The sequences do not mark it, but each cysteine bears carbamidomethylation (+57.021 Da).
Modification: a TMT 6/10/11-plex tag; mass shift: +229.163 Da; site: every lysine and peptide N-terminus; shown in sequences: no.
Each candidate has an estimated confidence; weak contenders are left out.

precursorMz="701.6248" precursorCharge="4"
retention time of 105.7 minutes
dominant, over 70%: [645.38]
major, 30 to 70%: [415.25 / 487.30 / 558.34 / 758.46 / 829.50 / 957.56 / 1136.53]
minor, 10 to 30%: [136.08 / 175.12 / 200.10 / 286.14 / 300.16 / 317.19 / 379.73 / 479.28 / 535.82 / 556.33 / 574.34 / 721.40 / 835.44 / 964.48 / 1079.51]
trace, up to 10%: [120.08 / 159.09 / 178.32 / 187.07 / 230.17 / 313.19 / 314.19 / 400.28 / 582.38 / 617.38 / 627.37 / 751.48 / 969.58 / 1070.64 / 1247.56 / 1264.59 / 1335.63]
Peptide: AVSSAIAQLLGEVAQGN(deam)ENYAGIAAR, 99%
Calculated monoisotopic mass: 2802.4715 Da; Explained intensity: 74%; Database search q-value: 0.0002; From protein: Talin-1 (TLN1, Q9Y490); Protein's organism: Homo sapiens; Neutral mass: 2802.470 Da; Residues the ladder does not order: A1-V2, L10-V13, A21-I23
Interpreted peaks:
136.08	Imm-Y
175.12	y(1)+
187.07	GE internal
200.10	AQ internal
230.17	tag ion
286.14	GEV internal
313.19	IAQ internal
317.19	y(3)+
400.28	b(2)+
556.33	b(4)-H2O+
558.34	y(6)+
574.34	b(4)+
617.38	a(5)+
627.37	b(5)-H2O+
645.38	b(5)+
721.40	y(7)+
758.46	b(6)+
829.50	b(7)+
835.44	y(8)+
957.56	b(8)+
964.48	y(9)+
1070.64	b(9)+
1079.51	y(10)+
1136.53	y(11)+
1247.56	y(12)-NH3+
1264.59	y(12)+
1335.63	y(13)+

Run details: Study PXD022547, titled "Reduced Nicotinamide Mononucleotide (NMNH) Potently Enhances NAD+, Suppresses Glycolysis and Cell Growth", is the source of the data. The sample is from Homo sapiens. Recorded for this sample: material: cultured cells. Proteolytic enzyme: trypsin. MS2 spectra: HCD, acquired on Orbitrap Fusion Lumos.